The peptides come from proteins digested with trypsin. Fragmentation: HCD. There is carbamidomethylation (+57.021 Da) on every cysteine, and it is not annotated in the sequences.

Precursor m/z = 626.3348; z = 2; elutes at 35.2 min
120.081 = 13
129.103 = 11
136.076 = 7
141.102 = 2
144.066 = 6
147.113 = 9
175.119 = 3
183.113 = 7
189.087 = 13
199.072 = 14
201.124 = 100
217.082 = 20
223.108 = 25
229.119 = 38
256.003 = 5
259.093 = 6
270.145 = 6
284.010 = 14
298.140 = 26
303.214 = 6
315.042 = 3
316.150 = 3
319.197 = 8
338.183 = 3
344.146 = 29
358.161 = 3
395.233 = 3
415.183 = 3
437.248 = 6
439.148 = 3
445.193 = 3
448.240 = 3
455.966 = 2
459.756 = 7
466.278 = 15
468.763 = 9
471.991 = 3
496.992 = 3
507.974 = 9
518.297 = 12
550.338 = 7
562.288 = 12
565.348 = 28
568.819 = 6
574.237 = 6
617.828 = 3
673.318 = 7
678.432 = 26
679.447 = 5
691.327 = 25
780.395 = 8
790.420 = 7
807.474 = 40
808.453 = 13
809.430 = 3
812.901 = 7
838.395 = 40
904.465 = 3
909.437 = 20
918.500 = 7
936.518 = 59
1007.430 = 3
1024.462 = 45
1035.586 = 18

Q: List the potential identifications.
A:
- DTVEEIVYRK: 99%

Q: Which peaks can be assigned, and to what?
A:
147.113 y(1) +K
303.214 y(2) +R
466.278 y(3) +Y
565.348 y(4) +V
678.432 y(5) +I
807.474 y(6) +E
936.518 y(7) +E
468.763 y(7)(2+)
1035.586 y(8) +V
518.297 y(8)(2+)
568.819 y(9)(2+) +T
217.082 b(2) +DT
316.150 b(3) +V
445.193 b(4) +E
574.237 b(5) +E
129.103 y(1)-H2O
395.233 y(6)-H2O(2+)
918.500 y(7)-H2O
459.756 y(7)-H2O(2+)
199.072 b(2)-H2O
298.140 b(3)-H2O
189.087 a(2)
358.161 int. VEE
136.076 Imm-Y
Further peaks fit a co-eluting peptide: DLDAFENETAK, charge 2, m/z 626.79; its peaks: b(2) 229.119, y(3) 319.197, b(3) 344.146, b(4) 415.183, y(4) 448.240, y(5) 562.288, y(6) 691.327, y(7) 838.395, y(8) 909.437, y(9) 1024.462